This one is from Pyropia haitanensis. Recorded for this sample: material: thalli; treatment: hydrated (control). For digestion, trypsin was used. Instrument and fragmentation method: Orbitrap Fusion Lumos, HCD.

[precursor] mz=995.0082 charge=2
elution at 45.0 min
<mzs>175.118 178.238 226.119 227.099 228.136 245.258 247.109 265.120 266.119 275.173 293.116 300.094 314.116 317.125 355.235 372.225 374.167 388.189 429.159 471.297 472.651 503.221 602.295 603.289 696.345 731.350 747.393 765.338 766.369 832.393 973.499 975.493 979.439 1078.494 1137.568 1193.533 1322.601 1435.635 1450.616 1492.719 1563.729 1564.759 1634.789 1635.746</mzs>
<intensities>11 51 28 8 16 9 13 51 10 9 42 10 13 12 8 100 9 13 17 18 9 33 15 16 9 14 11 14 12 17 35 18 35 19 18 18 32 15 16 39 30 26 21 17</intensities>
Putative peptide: LLQAAGLEDVFTSSSGHTR (strong, 90%)
PTMs: none
Chemical formula: C85H137N25O30
Mass error: +2.8 ppm
Share of listed intensity explained: 20%
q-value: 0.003
Precursor neutral mass: 1988.002 Da
Annotation: y1 = 175.118, y7 = 731.350, y8 = 832.393, y11 = 1193.533, y12 = 1322.601, y14 = 1492.719, y15 = 1563.729, y16 = 1634.789, b3 = 355.235